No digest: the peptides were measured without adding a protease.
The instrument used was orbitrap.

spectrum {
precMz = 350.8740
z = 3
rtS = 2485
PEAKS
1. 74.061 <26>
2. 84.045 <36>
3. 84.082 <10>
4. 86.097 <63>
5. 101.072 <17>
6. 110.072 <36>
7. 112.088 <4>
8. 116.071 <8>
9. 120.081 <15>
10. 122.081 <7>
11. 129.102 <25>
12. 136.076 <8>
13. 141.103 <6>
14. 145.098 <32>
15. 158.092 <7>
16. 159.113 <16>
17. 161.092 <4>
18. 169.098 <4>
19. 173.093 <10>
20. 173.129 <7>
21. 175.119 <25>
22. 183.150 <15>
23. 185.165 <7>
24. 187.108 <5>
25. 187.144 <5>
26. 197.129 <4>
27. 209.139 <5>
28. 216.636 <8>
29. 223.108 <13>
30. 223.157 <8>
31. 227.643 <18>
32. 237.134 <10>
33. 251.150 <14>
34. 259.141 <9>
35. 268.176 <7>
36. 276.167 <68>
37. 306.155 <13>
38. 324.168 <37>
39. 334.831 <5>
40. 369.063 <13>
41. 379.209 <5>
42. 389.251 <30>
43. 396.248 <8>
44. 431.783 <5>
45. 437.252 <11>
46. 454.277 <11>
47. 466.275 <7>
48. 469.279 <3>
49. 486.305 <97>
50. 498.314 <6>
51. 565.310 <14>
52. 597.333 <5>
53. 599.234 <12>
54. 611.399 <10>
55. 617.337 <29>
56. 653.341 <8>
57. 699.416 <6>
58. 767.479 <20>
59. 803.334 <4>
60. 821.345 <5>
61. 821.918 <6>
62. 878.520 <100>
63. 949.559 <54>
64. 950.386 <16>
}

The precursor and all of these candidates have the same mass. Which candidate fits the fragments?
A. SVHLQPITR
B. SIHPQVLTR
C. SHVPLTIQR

Best fit: A

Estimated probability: 0.99
Assigned peaks: 74.061 imm. T, 84.045 imm. Q-NH3, 86.097 imm. L/I, 101.072 imm. Q, 110.072 imm. H, 112.088 imm. R-NH3, 158.092 y1-NH3+, 159.113 a2+, 169.098 b2-H2O+, 175.119 y1+, 187.108 b2+, 209.139 int. VH-CO, 223.157 int. HL-CO, 237.134 int. VH, 251.150 int. HL, 259.141 y2-NH3+, 276.167 y2+, 306.155 b3-H2O+, 324.168 b3+, 379.209 int. HLQ, 389.251 y3+, 437.252 b4+, 469.279 y4-NH3+, 486.305 y4+, 565.310 b5+, 597.333 y5-NH3+